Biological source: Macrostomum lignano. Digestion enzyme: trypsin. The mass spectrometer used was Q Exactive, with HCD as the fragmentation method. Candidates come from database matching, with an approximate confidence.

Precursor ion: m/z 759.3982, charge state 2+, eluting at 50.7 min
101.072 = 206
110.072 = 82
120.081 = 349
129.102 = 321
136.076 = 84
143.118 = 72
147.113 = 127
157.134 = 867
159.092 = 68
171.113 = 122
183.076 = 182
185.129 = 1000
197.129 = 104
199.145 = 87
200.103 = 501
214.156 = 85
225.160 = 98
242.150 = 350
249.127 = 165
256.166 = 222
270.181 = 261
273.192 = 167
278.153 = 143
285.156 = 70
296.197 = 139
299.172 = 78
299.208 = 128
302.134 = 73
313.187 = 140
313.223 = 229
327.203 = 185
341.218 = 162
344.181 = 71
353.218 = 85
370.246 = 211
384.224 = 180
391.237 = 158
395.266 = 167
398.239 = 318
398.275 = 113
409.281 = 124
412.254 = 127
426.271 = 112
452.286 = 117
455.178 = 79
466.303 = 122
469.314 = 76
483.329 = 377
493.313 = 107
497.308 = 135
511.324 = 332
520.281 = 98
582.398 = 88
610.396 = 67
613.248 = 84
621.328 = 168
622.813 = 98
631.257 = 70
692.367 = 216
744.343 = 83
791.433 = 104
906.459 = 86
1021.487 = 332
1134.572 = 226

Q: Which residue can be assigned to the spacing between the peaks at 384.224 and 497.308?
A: gap=113.084; residue=leucine or isoleucine (L/I); residue mass=113.084

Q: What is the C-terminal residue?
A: The residue is lysine (K).

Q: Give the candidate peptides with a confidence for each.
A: ALAQIDDVATELMK 0.99

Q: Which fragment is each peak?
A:
immonium Q 101.07
y1-H2O 129.10
y1 147.11
a2 157.13
b2 185.13
b3 256.17
y2 278.15
internal ATE 302.13
internal LAQ 313.19
internal TEL 344.18
b4 384.22
y3 391.24
internal LAQI 426.27
a5 469.31
b5 497.31
y4 520.28
y5 621.33
y11-H2O²⁺ 622.81
y6 692.37
y7 791.43
y8 906.46
y9 1021.49
y10 1134.57

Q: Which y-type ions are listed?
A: y1, y2, y3, y4, y5, y6, y7, y8, y9 and y10.